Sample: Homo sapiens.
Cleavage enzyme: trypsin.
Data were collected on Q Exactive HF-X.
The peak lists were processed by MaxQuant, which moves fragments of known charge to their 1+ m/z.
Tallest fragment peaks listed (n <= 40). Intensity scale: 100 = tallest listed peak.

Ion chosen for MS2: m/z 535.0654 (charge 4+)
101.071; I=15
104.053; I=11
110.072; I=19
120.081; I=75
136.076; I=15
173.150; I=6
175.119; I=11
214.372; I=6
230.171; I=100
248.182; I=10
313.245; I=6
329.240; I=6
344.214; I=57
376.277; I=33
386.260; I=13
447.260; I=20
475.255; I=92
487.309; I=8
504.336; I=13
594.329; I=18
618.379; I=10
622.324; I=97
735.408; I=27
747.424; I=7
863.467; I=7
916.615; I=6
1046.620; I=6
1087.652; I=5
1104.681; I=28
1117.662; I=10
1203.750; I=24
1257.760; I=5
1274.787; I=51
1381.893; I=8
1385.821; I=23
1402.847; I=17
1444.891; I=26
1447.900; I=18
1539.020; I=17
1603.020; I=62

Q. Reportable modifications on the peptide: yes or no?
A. Yes. Present: a TMT 6/10/11-plex tag on the N-terminus, a TMT 6/10/11-plex tag on K8 and a TMT 6/10/11-plex tag on K12.

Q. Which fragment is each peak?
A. 230.171 cleaved tag | 622.324 b3 | 475.255 b2 | 120.081 imm(F) | 344.214 b1 | 1274.787 y7 | 376.277 y1 | 1104.681 y5 | 735.408 b4 | 1203.750 y6 | 1385.821 y8-NH3 | 447.260 a2 | 594.329 a3 | 1402.847 y8 | 101.071 imm(Q) | 504.336 y2 | 104.053 imm(M) | 618.379 y3 | 487.309 y2-NH3 | 863.467 b5 | 747.424 y4 | 1257.760 y7-NH3 | 1087.652 y5-NH3

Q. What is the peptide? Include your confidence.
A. (tmt)-NMFLQAVK(tmt)ENQK(tmt)
P(correct): 0.99